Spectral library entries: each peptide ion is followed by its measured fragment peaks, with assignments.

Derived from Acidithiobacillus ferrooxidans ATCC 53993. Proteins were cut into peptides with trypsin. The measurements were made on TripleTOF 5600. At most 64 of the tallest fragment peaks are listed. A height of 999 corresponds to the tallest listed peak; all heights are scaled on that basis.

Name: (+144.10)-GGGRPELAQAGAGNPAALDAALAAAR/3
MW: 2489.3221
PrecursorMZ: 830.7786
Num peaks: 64
145.1099 121 tag ion
240.1358 147
249.0909 152
256.1617 132
258.1107 135
300.1620 204 y(3)-17
327.2014 117 internal AALA
329.1571 136
371.1898 172 internal AALD
388.2278 151 y(4)
398.2126 117
442.2375 205
455.2489 325 b(4)-17
472.2722 116 b(4)
501.3187 142 y(5)
572.3431 234 y(6)
602.3246 171
643.3826 806 y(7)
681.3472 123 b(6)-17
682.3350 153 b(14)-17(2+)
698.3711 182 b(6)
758.4016 805 y(8)
766.3959 142 b(16)-17(2+)
794.4187 140 b(7)-17
811.4548 146 b(7)
854.5022 268
866.4594 127
871.4905 667 y(9)
882.4846 416 b(8)
942.5402 999 y(10)
982.5389 161
982.5465 130 a(9)
993.5071 121 b(9)-17
1010.5462 677 b(9)
1013.5691 506 y(11)
1053.5757 220
1059.6040 190
1065.5503 121
1081.5775 327
1081.5820 119 b(10)
1110.6370 969 y(12)
1121.5934 132 b(11)-17
1138.5975 474
1138.6133 223 b(11)
1181.6450 290 a(12)
1188.6189 212
1209.6371 210
1209.6462 172 b(12)
1224.6611 154 y(13)
1237.6168 252
1266.6501 305 b(13)
1271.6276 190
1281.6697 198 y(14)
1283.6927 301
1335.6781 202
1335.6979 260 y(15)-17
1352.7129 167 a(14)
1352.7196 448 y(15)
1380.6969 485
1380.7151 596 b(14)
1409.7463 155 y(16)
1445.8002 200
1516.7922 396
1660.8979 493
Confidence: 0.99

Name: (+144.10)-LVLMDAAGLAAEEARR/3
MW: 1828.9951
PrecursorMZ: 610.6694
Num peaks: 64
110.0718 353
120.0798 443
145.1091 999 tag ion
175.1187 555 y(1)
213.1643 244
230.1963 522 a(1)
258.1924 690 b(1)
259.1522 302
270.1270 280
313.1987 230
318.1133 230
357.2607 690 b(2)
360.1644 386
385.2304 297 y(3)-17
428.2687 316
444.2512 403
459.2712 245
470.3445 618 b(3)
487.2930 239
514.2665 427 y(4)-17
522.2786 223 y(10)(2+)
529.3136 436
531.2922 371 y(4)
541.2687 291
563.3011 220
581.4124 265
583.3202 223
601.3652 293
625.3199 241
629.3082 239
643.3156 353 y(5)-17
646.3131 409
662.3464 221
671.3646 310
713.3698 308 y(6)-18
714.3583 651 y(6)-17
716.4077 991 b(5)
731.3757 317 y(6)
737.3719 485 y(14)(2+)
741.3781 264
760.3824 234
772.4433 385
785.3947 615 y(7)-17
801.3860 312
802.4042 384 y(7)
816.4260 271
843.4562 429
887.4776 321
898.4747 330 y(8)-17
915.5059 482 b(8)
940.4734 289
944.4590 362
955.5005 444 y(9)-17
958.4647 230
972.5310 304 y(9)
1026.5272 265 y(10)-17
1043.5490 241 y(10)
1054.5826 296
1073.5243 242
1097.5686 286 y(11)-17
1114.5947 510 y(11)
1186.5750 225
1360.6340 338 y(13)
1572.8042 898 y(15)
Confidence: 0.99

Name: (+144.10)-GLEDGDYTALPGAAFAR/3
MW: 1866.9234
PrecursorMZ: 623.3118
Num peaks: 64
110.0707 38
120.0808 53 Imm-F
136.0740 171 Imm-Y
145.1095 65 tag ion
155.0802 70 internal PG
159.0860 40
175.1164 100 y(1)
202.1286 59 b(1)
216.1234 37
226.1191 154 internal PGA
229.1259 60 y(2)-17
247.1158 35
269.1598 70
287.2087 71
291.2133 59
297.1561 124 internal PGAA
315.2130 79 b(2)
339.2005 34 internal ALPG
345.1887 59 y(7)(2+)
373.1982 48
376.1962 76 y(3)-17
390.2284 38
393.2260 52 y(3)
401.2825 57
416.2397 165
444.2560 224 b(3)
447.2416 36 y(4)-17
458.2569 34
464.2481 56
487.2731 51
489.2188 38
499.2691 66
516.3057 65
535.2952 73 y(5)
559.2832 345 b(4)
575.3052 42
592.3170 253 y(6)
598.3044 40 b(5)-18
615.3842 45
616.3056 117 b(5)
629.3340 36
634.3448 35
641.3557 39
646.3235 51 y(13)-18(2+)
647.3317 65
672.3342 84 y(7)-17
689.3647 999 y(7)
713.3190 73 b(6)-18
731.3251 922 b(6)
802.4572 76 y(8)
858.4841 128
866.4008 105 a(7)
873.4703 75
894.3976 191 b(7)
911.5211 39
951.4324 83
967.4432 38 a(8)
977.4370 270 b(8)-18
986.5388 38
995.4442 36 b(8)
995.4614 77
1029.5082 37
1048.4810 93 b(9)-18
1066.4625 79 b(9)
Confidence: 0.99

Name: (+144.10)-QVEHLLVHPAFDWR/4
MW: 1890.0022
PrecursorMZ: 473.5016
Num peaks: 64
110.0718 929 Imm-H
120.0820 106 Imm-F
136.0764 126
141.1001 78
145.1109 281
158.0956 84
159.0917 146 Imm-W
175.1171 180 y(1)
228.1612 134
233.1385 93
245.1767 112 a(1)
249.1519 114
251.1510 74
261.1229 108
271.1458 91
273.1704 416 b(1)
288.1877 74
291.2145 247
292.1472 190
299.1538 138
302.1338 84
327.1368 102
327.2140 83
334.1337 80
341.1128 101
344.1714 137 y(2)-17
346.2184 75
361.1944 999 y(2)
364.2304 84 internal HLL
372.2341 233 b(2)
391.2121 200
398.2569 147
419.2985 193
426.2231 77
431.1898 90 internal PAFD
462.2515 79
465.2817 101
501.2776 719 b(3)
521.3405 77
527.2942 77
528.2927 109
534.3185 97
563.4159 274
591.2947 150
592.2928 157
610.3386 265 a(4)
623.2883 200 y(4)
638.3300 616
638.3359 183 b(4)
671.3969 133
679.4450 75
694.3205 304 y(5)
751.4132 136
751.4173 195 b(5)
778.3869 80
779.4098 109
791.3790 235 y(6)
815.4901 201
850.4376 95 b(13)-17(2+)
864.4962 119 b(6)
927.5145 86
928.5162 96
963.5576 107 b(7)
1154.7279 82
Confidence: 0.99

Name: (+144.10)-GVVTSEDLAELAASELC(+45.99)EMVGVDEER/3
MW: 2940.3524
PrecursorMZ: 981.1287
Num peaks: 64
110.0704 151
120.0819 162
136.0734 122
145.1075 122 tag ion
291.2174 212
301.1974 171 b(2)
304.1641 204 y(2)
344.1602 137
400.2672 285 b(3)
433.2000 254 y(3)
456.2294 125
460.2311 111
473.2499 135
479.2217 122
483.2979 208 b(4)-18
501.3016 198
512.2513 127
524.2546 104
528.2564 110
531.2316 150
540.2791 108
548.2272 210 y(4)
573.2828 175
577.2695 104
588.3176 104
613.2963 118
615.3137 107
637.3137 133
645.3364 129
647.3152 171
665.3554 119
669.3226 146
678.3313 118
699.3687 179 b(6)-18
704.3216 423 y(6)
717.3991 275 b(6)
726.3826 105
757.4126 121
772.4172 111
803.3829 316 y(7)
809.3896 114
814.4140 107 b(7)-18
831.4562 119
832.4145 999 b(7)
841.4501 122
885.4774 153
932.4753 106
934.4244 185 y(8)
943.5043 108
945.4919 483 b(8)
970.5095 150
989.4754 114
1016.5259 584 b(9)
1063.4802 218 y(9)
1145.5734 679 b(10)
1212.4697 377 y(10)
1258.6345 125
1258.6454 161 b(11)
1325.5433 300 y(11)
1329.6611 123
1399.7338 117
1436.6339 120
1541.6221 225 y(13)
1612.6643 186 y(14)
Confidence: 0.99

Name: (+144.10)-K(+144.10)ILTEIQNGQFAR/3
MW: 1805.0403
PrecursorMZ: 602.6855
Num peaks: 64
120.0832 172 Imm-F
145.1107 200 tag ion
175.1127 218
228.1866 174
246.1679 178
251.7022 174
265.2033 162
283.1060 230
291.2112 227
300.1316 265 internal QNG
301.2043 194
308.2428 292
322.2404 342 b(3)(2+)
359.2325 156
362.2603 313
372.2444 182
376.2041 164 y(3)-17
386.2385 186
389.3112 176 a(1)
393.2231 334 y(3)
411.1803 217
414.2859 164
417.2991 274
417.3051 282 b(1)
423.2839 194
428.2894 190
430.2583 180
496.2095 155
502.3603 188
504.2723 258
517.3047 154
530.3849 286
530.3951 563 b(2)
545.2854 166
556.2848 172
558.2585 155
578.3008 429 y(5)
584.3641 169
614.3734 219
643.4966 348
658.3446 168
660.4524 165
667.3661 159
675.3303 276 y(6)-17
685.4089 179
692.3476 850 y(6)
696.4602 203
724.4702 179
726.5152 702 b(4)-18
744.4888 168
744.5109 285 b(4)
785.3680 264
802.4073 168
803.3961 514
820.4011 883 y(7)
855.5387 238 b(5)-18
873.5670 999 b(5)
933.4846 183 y(8)
986.6310 178 b(6)
1045.5193 244 y(9)-17
1060.5852 190
1062.5522 206 y(9)
1163.5902 190 y(10)
1203.6814 314
Confidence: 0.99